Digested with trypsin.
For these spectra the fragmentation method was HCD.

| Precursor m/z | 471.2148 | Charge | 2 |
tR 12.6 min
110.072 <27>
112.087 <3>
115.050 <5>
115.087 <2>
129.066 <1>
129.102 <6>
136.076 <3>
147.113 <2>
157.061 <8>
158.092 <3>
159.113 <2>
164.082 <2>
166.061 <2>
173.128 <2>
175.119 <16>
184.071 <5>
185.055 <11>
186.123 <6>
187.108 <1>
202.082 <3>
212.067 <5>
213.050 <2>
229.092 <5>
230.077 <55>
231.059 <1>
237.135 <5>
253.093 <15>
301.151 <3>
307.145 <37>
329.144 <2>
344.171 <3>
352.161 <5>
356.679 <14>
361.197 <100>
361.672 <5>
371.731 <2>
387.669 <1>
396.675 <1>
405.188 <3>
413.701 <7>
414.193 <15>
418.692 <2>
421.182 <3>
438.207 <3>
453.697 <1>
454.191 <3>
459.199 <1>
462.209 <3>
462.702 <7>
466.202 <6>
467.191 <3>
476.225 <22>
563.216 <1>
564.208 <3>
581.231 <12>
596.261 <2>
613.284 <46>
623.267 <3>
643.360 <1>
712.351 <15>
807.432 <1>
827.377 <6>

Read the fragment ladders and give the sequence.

With m/z 471.2148 and charge 2+, the precursor has a neutral mass of 940.415 Da.

y series, read from the C-terminus, beginning at water plus a proton (19.018):
y1 175.119: +156.101 = R
y2 361.197: +186.078 = W
y3 476.225: +115.028 = D
y4 613.284: +137.059 = H
y5 712.351: +99.067 = V
y6 827.377: +115.026 = a mass that would fit D
Between the last y ion and the whole peptide (MH+): 114.05 = N

From the N-terminus, the b series, with one proton (1.007) as its origin:
b2 230.077: +229.070 = a gap consistent with D + N
b3 329.144: +99.067 = V
b4 466.202: +137.058 = H
b5 581.231: +115.029 = D
Remainder from the last b ion to MH+ minus water: 342.18 = a gap consistent with R + W

That gives N<gap 115.026>VHDWR; these steps do not settle the rest.

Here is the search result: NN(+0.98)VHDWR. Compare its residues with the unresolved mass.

115.026 Da is N(+0.98), whose residues add up to 115.027.
Total: 940.415 Da calculated, 940.415 Da from the precursor.

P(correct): 85%
Alternatives: N(+0.98)NVHDWR 10%
Interpreted peaks for the first candidate: 361.197 y2, 230.077 b2, 613.284 y4, 307.145 y4++, 110.072 Imm-H, 476.225 y3, 175.119 y1, 414.193 y6++, 712.351 y5, 253.093 int HD, 356.679 y5++, 581.231 b5, 462.702 p-NH3++, 466.202 b4, 827.377 y6, 212.067 b2-H2O, 352.161 int N(+0.98)VH, 237.135 int VH, 344.171 y2-NH3, 405.188 y6-H2O++, 158.092 y1-NH3, 462.209 p-H2O++, 202.082 a2, 467.191 int N(+0.98)VHD, 438.207 a4, 112.087 Imm-R-NH3, 564.208 b5-NH3, 301.151 a3, 213.050 b2-NH3, 329.144 b3, 596.261 y4-NH3, 563.216 b5-H2O, 459.199 y3-NH3